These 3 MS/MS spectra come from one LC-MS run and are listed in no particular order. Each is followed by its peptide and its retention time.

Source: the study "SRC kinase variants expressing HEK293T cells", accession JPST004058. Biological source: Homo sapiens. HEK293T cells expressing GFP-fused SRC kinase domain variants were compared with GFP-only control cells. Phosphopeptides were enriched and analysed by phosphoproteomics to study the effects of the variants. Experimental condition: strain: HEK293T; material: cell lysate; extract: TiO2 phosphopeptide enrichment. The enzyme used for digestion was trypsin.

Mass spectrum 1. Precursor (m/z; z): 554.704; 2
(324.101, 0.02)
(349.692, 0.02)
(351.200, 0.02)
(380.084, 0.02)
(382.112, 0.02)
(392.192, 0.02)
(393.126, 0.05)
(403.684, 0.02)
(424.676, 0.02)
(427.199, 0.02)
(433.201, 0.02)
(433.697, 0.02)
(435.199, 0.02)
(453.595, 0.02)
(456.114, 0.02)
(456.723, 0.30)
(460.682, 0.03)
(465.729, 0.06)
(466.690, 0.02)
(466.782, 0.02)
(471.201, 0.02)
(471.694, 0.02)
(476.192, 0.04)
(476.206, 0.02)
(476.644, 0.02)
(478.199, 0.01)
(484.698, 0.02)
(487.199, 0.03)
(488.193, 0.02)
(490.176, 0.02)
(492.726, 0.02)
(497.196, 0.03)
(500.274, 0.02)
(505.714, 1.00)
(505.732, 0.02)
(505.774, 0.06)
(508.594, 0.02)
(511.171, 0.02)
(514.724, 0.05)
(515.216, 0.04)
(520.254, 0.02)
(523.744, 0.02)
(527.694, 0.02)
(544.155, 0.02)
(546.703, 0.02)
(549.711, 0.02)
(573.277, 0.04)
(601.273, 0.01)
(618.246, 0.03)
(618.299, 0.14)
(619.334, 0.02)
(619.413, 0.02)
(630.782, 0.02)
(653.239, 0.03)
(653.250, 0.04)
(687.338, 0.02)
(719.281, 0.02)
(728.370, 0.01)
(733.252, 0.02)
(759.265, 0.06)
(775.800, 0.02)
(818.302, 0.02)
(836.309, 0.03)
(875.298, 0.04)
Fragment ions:
ion	m/z
b2	324.101
b3-H3PO4	393.126
y6++	476.644
parent-H3PO4++	505.714
y4-NH3	601.273
y4	618.299
b6-H3PO4	836.309
Best candidate: RS[+79.9663]S[+79.9663]QEWR (0.98)
Recorded at 14.4 min

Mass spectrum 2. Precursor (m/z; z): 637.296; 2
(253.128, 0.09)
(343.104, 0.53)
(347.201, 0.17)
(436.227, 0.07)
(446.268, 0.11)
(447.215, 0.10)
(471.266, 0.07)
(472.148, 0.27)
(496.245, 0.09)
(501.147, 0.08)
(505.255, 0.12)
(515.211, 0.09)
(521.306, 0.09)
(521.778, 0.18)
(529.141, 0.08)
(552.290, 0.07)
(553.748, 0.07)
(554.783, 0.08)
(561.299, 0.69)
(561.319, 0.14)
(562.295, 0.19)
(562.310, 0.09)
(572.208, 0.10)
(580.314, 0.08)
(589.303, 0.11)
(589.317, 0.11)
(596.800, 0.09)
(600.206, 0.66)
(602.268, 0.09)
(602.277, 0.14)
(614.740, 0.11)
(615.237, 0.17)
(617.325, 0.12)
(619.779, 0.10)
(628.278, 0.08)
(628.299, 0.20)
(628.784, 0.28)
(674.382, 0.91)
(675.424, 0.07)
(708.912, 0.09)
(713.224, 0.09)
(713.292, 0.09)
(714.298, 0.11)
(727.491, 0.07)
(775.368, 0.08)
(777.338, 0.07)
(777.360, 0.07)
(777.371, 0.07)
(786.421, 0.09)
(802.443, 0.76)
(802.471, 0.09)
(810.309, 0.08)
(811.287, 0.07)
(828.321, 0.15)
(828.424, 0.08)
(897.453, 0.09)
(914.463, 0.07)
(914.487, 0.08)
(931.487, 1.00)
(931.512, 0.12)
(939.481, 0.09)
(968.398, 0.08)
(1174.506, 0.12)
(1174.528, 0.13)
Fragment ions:
ion	m/z
b2	343.104
y3	347.201
y4	446.268
b3	472.148
y5	561.299
a4	572.208
b4	600.206
parent-H2O++	628.299
parent-NH3++	628.784
y6	674.382
b5	713.292
y7	802.443
b6-H2O	810.309
b6-NH3	811.287
b6	828.321
y8-NH3	914.463
y8	931.487
y9	1174.506
Best candidate: VY[+79.9663]EQLDVTAR (0.99)
Recorded at 25.8 min

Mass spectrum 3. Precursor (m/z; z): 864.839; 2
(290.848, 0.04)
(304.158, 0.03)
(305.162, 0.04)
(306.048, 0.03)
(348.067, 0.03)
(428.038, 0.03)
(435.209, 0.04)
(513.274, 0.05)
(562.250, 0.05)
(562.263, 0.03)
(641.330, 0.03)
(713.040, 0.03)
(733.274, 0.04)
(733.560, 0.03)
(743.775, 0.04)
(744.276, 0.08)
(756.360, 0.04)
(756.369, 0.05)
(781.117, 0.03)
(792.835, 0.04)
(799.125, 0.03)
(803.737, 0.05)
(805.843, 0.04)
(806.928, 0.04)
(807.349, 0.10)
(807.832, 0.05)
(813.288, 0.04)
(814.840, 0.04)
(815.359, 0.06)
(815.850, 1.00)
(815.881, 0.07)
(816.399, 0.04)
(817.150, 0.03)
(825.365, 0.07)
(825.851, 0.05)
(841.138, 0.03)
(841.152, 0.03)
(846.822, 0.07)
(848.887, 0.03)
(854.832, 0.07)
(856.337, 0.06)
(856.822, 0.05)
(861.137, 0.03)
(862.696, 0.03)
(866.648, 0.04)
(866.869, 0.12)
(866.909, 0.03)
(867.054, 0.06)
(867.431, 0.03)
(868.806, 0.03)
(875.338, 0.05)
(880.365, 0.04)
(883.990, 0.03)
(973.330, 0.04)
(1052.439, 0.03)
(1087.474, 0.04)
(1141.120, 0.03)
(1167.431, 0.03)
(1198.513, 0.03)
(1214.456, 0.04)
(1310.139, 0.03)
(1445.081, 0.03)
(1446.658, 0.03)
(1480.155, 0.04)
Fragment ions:
ion	m/z
y2	304.158
b5	513.274
y4	562.250
b6	641.330
y12++	743.775
b7	756.360
parent-H3PO4++	815.850
parent-NH3++	856.337
y7-H3PO4	875.338
y7	973.330
b10	1167.431
b11-H3PO4	1198.513
Best candidate: LEGGRQDS[+79.9663]EDEEER (0.99)
Recorded at 10.5 min